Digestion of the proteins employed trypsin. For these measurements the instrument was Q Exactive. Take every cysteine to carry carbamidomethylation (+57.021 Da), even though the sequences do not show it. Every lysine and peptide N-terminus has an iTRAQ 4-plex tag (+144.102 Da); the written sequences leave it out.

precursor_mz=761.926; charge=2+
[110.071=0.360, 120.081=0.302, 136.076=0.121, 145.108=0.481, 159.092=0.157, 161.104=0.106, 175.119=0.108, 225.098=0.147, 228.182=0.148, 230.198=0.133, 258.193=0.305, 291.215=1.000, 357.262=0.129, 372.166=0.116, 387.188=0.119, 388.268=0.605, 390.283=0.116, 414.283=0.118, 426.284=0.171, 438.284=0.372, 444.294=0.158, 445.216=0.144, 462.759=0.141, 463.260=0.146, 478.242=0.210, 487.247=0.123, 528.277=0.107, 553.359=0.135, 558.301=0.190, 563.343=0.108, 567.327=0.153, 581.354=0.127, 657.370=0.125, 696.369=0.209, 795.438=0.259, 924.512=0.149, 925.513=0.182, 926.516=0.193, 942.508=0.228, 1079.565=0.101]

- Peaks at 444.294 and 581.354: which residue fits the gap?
  The spacing comes out at 137.060. That corresponds to histidine (H), residue mass 137.059.

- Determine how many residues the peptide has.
  Its length is 10 residues.

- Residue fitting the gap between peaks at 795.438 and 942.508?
  With a residue mass of 147.068, phenylalanine (F) matches the gap of 147.070.

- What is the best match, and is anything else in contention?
  LVSHFVEEFK (confidence 99%)

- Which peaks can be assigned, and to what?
  291.22 y1, 145.11 cleaved tag, 438.28 y2, 110.07 imm. H, 258.19 b1, 120.08 imm. F, 795.44 y5, 942.51 y6, 696.37 y4, 426.28 b3-H2O, 444.29 b3, 567.33 y3, 225.10 int SH, 553.36 a4, 230.20 a1, 357.26 b2, 581.35 b4, 372.17 int SHF, 563.34 b4-H2O, 1079.57 y7